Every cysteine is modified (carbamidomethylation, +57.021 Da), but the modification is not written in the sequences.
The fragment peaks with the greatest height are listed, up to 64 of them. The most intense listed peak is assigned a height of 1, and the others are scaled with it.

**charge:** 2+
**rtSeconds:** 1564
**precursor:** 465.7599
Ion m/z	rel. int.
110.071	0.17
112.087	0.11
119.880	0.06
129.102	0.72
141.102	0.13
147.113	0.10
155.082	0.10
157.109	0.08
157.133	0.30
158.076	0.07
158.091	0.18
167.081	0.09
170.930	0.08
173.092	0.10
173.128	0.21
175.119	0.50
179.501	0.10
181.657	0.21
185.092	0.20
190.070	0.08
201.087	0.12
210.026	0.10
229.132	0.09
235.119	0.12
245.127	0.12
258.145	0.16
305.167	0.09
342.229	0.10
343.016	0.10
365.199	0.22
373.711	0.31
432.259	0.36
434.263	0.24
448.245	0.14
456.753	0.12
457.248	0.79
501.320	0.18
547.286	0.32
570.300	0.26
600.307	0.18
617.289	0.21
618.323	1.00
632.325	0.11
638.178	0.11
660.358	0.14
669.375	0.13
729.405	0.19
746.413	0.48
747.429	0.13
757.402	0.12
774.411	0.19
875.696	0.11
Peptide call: RNGIEVSR
Est. probability: 98%
Not ruled out: none close
Modifications: none
Theoretical neutral mass: 929.5043 Da
Precursor mass error: +1.0 ppm
Backbone bonds with an ion: 3 of 7
Source protein: Conserved protein (Rv1513, P71792)
Measured neutral mass: 929.505 Da
Residues whose order the peaks leave open: N2-E5, V6-S7
Annotation: 175.12 -> y1 | 774.41 -> y7 | 570.30 -> b5 | 157.11 -> y1-H2O | 158.09 -> y1-NH3 | 245.13 -> y2-NH3 | 456.75 -> prec-H2O++ | 457.25 -> prec-NH3++ | 112.09 -> imm. R-NH3

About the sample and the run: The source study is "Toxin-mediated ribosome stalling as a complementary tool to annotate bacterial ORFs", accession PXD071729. Organism of origin: Mycobacterium tuberculosis H37Rv. Digestion was done with trypsin. The instrument was Orbitrap Eclipse.